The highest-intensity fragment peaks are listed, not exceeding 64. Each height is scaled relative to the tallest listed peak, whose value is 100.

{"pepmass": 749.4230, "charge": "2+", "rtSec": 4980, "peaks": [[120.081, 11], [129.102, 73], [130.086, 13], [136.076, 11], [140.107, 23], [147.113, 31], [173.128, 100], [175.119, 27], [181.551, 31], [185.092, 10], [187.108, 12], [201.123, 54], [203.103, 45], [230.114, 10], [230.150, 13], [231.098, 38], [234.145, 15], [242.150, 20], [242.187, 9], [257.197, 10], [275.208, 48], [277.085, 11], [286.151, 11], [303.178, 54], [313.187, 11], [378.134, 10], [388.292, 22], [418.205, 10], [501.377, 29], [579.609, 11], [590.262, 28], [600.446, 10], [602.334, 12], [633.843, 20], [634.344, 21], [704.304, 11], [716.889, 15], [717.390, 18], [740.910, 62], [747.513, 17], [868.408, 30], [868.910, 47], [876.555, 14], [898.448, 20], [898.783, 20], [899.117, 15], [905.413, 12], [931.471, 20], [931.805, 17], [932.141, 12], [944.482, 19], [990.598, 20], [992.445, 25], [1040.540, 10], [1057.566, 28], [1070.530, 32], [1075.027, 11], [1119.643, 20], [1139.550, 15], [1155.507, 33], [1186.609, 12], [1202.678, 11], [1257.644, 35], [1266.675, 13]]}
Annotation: no ion series assigned
Plausible peptides: unknown
Precursor neutral mass: 1496.831 Da

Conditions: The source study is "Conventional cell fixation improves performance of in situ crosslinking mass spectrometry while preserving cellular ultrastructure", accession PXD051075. The study's record names Escherichia coli and Homo sapiens. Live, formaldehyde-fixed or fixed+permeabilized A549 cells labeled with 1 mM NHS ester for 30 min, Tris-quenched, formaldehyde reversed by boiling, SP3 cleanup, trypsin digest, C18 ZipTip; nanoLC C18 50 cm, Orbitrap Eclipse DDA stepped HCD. For digestion, trypsin was used. Fragmentation was carried out by HCD, with Orbitrap Eclipse as the instrument.